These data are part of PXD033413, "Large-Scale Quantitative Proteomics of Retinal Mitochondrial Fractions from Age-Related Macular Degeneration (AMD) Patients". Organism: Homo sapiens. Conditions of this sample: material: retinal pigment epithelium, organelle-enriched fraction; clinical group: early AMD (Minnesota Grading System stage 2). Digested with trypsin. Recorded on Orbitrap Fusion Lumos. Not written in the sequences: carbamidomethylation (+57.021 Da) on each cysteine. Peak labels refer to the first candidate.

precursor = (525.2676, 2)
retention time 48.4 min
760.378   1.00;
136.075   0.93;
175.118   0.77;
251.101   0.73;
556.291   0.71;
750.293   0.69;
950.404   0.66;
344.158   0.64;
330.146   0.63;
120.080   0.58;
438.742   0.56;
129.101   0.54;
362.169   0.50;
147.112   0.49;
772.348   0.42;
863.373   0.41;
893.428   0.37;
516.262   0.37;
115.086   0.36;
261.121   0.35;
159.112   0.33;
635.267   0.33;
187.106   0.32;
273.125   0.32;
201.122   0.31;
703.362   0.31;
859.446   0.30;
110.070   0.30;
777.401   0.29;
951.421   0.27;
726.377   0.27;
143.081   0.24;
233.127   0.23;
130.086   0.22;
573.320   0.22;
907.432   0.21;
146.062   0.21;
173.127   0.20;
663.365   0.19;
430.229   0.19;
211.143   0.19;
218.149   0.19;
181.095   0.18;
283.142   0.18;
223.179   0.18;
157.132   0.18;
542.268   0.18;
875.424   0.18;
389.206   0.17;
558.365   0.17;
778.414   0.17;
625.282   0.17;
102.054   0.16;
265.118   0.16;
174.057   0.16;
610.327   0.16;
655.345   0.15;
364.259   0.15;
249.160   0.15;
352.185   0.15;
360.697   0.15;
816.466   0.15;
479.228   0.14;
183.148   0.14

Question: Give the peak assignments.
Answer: 175.118: y(1), 573.320: y(5), 360.697: y(6)^2, 777.401: y(7), 389.206: y(7)^2, 438.742: y(8)^2, 174.057: b(1), 273.125: b(2), 330.146: b(3), 875.424: b(8), 556.291: y(5)-NH3, 703.362: y(6)-NH3, 352.185: y(6)-NH3^2, 760.378: y(7)-NH3, 859.446: y(8)-NH3, 430.229: y(8)-NH3^2, 146.062: a(1), 516.262: prec-H2O^2, 120.080: imm(F)

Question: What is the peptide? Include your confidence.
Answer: {"[+42.0106]-MVGFGANRR": 0.98}